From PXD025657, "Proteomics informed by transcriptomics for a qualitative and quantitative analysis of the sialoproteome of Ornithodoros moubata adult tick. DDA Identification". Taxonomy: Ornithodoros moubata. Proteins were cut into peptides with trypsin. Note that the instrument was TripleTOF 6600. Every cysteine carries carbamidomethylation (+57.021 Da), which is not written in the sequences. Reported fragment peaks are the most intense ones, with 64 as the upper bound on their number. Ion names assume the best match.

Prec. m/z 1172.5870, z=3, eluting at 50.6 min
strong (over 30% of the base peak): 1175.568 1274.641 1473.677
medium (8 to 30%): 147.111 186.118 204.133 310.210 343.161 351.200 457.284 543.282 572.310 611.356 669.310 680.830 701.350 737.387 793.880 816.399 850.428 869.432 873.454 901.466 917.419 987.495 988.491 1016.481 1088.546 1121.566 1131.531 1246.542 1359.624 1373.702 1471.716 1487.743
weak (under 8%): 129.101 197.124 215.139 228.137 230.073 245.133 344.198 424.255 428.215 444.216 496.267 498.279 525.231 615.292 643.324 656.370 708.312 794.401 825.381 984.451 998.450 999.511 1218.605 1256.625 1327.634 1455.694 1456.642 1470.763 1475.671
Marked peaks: y1+ = 147.11 | y2+ = 204.13 | y3+ = 351.20 | y4+ = 498.28 | y5+ = 611.36 | y7+ = 873.45 | y8+ = 987.50 | y9+ = 1088.55 | y10+ = 1175.57 | y11+ = 1274.64 | y12+ = 1373.70 | y13+ = 1487.74 | b2+ = 245.13 | b3+ = 344.20 | b4+ = 457.28 | b5+ = 572.31 | b6+ = 701.35 | b8+ = 917.42 | b9+ = 1016.48 | b10+ = 1131.53 | b11+ = 1246.54 | b12+ = 1359.62 | b13+ = 1473.68 | y1-H2O+ = 129.10 | y11-H2O+ = 1256.63 | b13-NH3+ = 1456.64 | internal LT = 215.14 | internal LN = 228.14 | internal PVI = 310.21 | internal DLN = 343.16 | internal DNVV = 428.22 | internal PVIDED = 669.31
What it could be:
- FPVIDEDTVDDLNLLTLDNVVSTNFDLFFGK: high
Mods: none; Theoretical neutral mass: 3514.7395 Da; Matched intensity: 66%; Cleavages seen: 23 of 30; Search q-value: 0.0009; Protein match: Vitellogenin-1 (A0A1Z5LIL2); Residues: 741-771; Neutral mass: 3514.739 Da